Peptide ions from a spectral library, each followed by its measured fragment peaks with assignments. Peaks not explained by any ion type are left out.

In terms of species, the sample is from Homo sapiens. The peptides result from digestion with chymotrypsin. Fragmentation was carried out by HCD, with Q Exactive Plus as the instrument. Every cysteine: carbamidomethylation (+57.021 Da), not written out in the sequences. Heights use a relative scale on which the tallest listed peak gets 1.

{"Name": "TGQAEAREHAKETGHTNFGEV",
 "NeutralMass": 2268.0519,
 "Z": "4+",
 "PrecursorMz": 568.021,
 "ms2": [[101.071, 0.333, "immonium Q"], [102.055, 0.419, "immonium E"], [110.071, 0.356, "immonium H"], [118.086, 1.000, "y1"], [120.081, 0.358, "immonium F"], [131.082, 0.182, "a2"], [159.076, 0.331, "b2"], [229.118, 0.338, "y2-18"], [286.139, 0.124, "y3-18"], [287.135, 0.167, "b3"], [490.727, 0.107, "b9^2"], [590.296, 0.106, "b11^2"], [606.952, 0.439, "b17^3"], [655.976, 0.147, "b18^3"], [656.312, 0.208, "b18^3 iso1"], [674.983, 0.980, "b19^3"], [717.997, 0.417, "b20^3"], [802.378, 0.202, "b15^2"], [852.907, 0.114, "b16^2"], [909.927, 0.110, "b17^2"]]}
Estimated confidence: confident